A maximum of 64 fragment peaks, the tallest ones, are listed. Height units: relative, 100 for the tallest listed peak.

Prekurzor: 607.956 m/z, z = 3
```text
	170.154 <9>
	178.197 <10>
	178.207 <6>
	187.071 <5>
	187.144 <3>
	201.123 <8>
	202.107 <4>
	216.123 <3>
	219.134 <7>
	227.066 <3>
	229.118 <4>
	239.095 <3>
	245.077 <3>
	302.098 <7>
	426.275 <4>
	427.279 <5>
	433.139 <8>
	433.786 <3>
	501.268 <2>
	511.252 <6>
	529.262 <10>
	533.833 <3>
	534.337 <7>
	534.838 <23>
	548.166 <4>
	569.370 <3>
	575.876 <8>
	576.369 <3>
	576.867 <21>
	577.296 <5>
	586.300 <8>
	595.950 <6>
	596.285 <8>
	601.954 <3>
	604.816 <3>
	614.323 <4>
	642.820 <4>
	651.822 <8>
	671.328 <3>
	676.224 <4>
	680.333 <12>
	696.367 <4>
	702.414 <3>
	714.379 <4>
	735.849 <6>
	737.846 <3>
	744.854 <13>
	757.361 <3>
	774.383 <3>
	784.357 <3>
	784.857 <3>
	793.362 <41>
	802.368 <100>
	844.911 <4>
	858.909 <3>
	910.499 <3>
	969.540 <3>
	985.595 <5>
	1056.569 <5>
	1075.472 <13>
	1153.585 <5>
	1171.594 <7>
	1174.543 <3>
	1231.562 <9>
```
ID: EDKGVGKTLQDMGEDLS
P(correct): 0.99
Modifications: none
Elemental formula: C74H124N20O31S
Monoisotopic mass: 1820.8462 Da
Bonds covered: 10 of 16
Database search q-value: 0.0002
Source protein: Uncharacterized protein (LOC112295848, A0A2K1IWY2)
Taxon: Physcomitrium patens
Residues the ladder does not order: E1-D2, K3-V5, G6-K7, T8-Q10
Fragment assignments: y2 = 219.134, b2 = 245.077, b5 = 529.262, b7 = 714.379, b10 = 1056.569, b11 = 1171.594, b11 2+ = 586.300, b12 2+ = 651.822, b13 2+ = 680.333, b14 2+ = 744.854, b15 2+ = 802.368, b16 2+ = 858.909, y2-H2O = 201.123, b2-H2O = 227.066, b5-H2O = 511.252, b7-H2O = 696.367, b9-H2O = 910.499, b11-H2O = 1153.585, b11-H2O 2+ = 577.296, b12-H2O 2+ = 642.820, b13-H2O 2+ = 671.328, b14-H2O 2+ = 735.849, b15-H2O 2+ = 793.362, a5 = 501.268, prec-H2O 3+ = 601.954, int. GE = 187.071, int. DL = 229.118, int. GED = 302.098, int. DMGE = 433.139

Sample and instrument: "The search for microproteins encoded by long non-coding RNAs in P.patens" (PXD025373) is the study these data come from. The sample analysed here came from Physcomitrium patens. The experiment did not involve protease digestion of the sample. Note that the data were acquired on Q Exactive HF with HCD fragmentation.